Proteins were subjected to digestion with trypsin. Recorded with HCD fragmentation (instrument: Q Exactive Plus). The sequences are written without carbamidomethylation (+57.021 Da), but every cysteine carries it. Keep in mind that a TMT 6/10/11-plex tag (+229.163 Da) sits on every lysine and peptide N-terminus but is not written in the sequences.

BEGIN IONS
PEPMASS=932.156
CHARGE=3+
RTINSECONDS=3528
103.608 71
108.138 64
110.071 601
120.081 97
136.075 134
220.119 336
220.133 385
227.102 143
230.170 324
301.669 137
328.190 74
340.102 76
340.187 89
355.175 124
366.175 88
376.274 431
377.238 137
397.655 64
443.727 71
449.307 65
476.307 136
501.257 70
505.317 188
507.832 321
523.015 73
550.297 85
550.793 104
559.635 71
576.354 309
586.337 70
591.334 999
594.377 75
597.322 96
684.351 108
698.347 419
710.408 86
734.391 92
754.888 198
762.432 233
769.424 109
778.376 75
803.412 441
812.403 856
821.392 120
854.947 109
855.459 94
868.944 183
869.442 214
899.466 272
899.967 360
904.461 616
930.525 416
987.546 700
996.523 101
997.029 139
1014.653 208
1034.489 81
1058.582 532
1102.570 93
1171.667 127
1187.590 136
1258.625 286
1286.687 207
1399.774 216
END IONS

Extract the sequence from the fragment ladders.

The neutral mass of the precursor (m/z 932.156, 3+) is 2793.446 Da.

The y ladder begins at 19.018 (water plus a proton) and is read from the C-terminus:
y1 376.274: +357.256 = K(+229.16)
y2 505.317: +129.043 = E
y3 576.354: +71.037 = A
y4 762.432: +186.078 = W
y6 930.525: +168.093 = possibly A + P (order not shown)
y7 987.546: +57.021 = G
y8 1058.582: +71.036 = A
y9 1171.667: +113.085 = L/I
y10 1286.687: +115.020 = D
y11 1399.774: +113.087 = L/I
Gap from the last y ion to MH+: 1394.68 = unidentified residues

The b-ion series, read from the N-terminus, with a start of 1.007 (one proton):
b1 377.238: +376.231 = F with the terminal +229.16
b2 476.307: +99.069 = V
b3 591.334: +115.027 = D
b5 803.412: +212.078 = possibly D + P (order not shown)
b6 904.461: +101.049 = T
b8 1187.590: +283.129 = possibly P + W (order not shown)
b9 1258.625: +71.035 = A

From b 1258.625, y 1399.774 and the neutral mass: 137.06 = H

Putting the steps together: FVD(212.078 Da)T(283.129 Da)AHLDLAG(168.093 Da)WAEK. This is not a full sequence. Each L may be isoleucine.

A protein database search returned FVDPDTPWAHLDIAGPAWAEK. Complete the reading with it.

PD weighs 212.080, for the gap of 212.078.
PW weighs 283.132, for the gap of 283.129.
PA weighs 168.090, for the gap of 168.093.
Peptide mass: 2793.453 Da (calculated).

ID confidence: 0.99
Assignments:
110.07 imm(H)
120.08 imm(F)
230.17 tag ion
355.18 internal PWA
366.18 internal HLD
376.27 y(1)
377.24 b(1)
476.31 b(2)
505.32 y(2)
576.35 y(3)
586.34 y(9)++
591.33 b(3)
698.35 b(10)++
754.89 b(11)++
762.43 y(4)
803.41 b(5)
812.40 b(12)++
868.94 b(13)++
869.44 b(13)++ M+1
904.46 b(6)
930.53 y(6)
987.55 y(7)
996.52 y(16)++
997.03 y(16)++ M+1
1058.58 y(8)
1102.57 y(18)++
1171.67 y(9)
1187.59 b(8)
1258.63 b(9)
1286.69 y(10)
1399.77 y(11)